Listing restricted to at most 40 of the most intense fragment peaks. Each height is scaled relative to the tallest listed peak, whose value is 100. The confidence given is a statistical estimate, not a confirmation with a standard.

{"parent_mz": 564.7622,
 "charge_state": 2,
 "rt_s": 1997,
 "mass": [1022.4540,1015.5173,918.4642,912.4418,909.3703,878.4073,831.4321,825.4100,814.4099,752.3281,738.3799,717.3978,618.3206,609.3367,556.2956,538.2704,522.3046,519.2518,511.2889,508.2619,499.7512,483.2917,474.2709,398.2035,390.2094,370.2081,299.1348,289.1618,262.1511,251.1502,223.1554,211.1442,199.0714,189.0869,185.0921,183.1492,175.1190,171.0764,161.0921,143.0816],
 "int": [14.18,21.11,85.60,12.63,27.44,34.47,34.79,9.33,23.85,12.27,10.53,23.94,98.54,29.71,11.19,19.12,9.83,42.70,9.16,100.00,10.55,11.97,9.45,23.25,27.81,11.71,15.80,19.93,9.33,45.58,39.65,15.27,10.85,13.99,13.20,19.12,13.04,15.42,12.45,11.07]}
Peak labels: 609.3367 y5, 189.0869 a2, 175.1190 y1, 912.4418 y8, 199.0714 b2-H2O, 738.3799 y6, 522.3046 y4, 825.4100 y7, 262.1511 y2
Peptide: ESSSESFISR (fairly confident)
Formula: C46H73N13O20 | Monoisotopic mass: 1127.5095 Da | Matched intensity: 12% | Protein's organism: Bos taurus | Neutral mass: 1127.510 Da | Stretches of unproven order: E1-S2, F7-I8

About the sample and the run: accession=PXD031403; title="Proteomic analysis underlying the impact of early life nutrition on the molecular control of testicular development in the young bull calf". The sample was obtained from Bos taurus. Conditions of this sample: material: testes parenchyma. The proteins were cleaved with trypsin. Fragmentation: HCD; instrument: Q Exactive.